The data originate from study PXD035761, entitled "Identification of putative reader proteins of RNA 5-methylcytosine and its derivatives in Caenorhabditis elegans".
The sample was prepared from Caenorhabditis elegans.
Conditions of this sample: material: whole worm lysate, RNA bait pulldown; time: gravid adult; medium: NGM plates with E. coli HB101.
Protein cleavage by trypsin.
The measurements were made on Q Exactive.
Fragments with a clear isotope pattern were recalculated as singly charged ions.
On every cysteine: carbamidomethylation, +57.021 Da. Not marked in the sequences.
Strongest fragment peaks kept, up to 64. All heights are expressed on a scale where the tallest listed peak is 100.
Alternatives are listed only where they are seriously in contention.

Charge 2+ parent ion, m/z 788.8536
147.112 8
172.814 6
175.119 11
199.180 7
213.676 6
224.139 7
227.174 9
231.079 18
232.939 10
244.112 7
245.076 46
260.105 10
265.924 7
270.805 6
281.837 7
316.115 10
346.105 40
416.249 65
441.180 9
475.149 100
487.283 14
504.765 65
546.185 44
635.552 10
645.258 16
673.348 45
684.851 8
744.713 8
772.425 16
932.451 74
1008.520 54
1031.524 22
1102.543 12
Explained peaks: y1 at 147.112; y4 at 416.249; y5 at 487.283; y7 at 673.348; y8 at 772.425; y9 at 932.451; y10 at 1031.524; y11 at 1102.543; b2 at 231.079; b3 at 346.105; b4 at 475.149; b5 at 546.185; b6 at 645.258; DE internal at 245.076; VC internal at 260.105; ADE internal at 316.115
Peptide call: (fo)-MADEAVCVGEAPTAK (very likely)
Chemical formula: C64H105N17O25S2
Bond coverage: 10 of 14
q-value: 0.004
Source protein: Propionyl-CoA carboxylase alpha chain, mitochondrial (pcca-1, Q19842)
Residues: 91-105
Order taken from the database: M1-A2, G9-E10, P12-A14